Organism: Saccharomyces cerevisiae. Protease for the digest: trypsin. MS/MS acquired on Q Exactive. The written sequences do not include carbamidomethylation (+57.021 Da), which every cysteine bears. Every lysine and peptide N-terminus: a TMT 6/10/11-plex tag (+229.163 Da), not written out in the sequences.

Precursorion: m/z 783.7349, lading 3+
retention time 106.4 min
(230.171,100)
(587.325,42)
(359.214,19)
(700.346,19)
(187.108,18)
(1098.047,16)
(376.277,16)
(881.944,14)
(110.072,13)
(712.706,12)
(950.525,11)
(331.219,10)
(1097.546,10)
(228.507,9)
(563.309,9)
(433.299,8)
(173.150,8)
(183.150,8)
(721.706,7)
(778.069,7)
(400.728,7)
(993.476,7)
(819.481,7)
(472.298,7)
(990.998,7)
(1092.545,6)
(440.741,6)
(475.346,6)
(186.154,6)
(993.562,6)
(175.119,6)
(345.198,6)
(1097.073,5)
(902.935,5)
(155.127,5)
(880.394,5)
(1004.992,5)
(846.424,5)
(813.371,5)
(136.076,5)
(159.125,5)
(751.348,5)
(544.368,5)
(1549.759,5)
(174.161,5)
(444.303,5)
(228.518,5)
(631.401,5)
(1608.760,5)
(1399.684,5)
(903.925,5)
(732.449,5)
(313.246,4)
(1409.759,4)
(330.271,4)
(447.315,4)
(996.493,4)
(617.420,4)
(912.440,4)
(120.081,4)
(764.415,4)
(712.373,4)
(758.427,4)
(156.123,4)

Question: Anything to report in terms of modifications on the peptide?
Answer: No, nothing to report.

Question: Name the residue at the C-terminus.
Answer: Alanine, A.

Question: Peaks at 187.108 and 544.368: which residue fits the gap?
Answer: Difference 357.260, in line with lysine (K) with a TMT 6/10/11-plex tag (residue mass 357.258).

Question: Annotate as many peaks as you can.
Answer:
y2	187.108
y3	544.368
y4	631.401
y5	732.449
y6	819.481
y7	950.525
y12	1549.759
y14²⁺	881.944
b1	359.214
b2	472.298
b3	587.325
b5²⁺	400.728
b10	1399.684
b10²⁺	700.346
b6-NH3²⁺	440.741
b7-NH3	993.562
a1	331.219
a2	444.303
p-NH3³⁺	778.069
whole tag	230.171

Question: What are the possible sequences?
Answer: EIDGRPINCDMSTSKPA
Certainty: very high

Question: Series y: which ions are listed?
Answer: y2, y3, y4, y5, y6, y7, y12 and y14.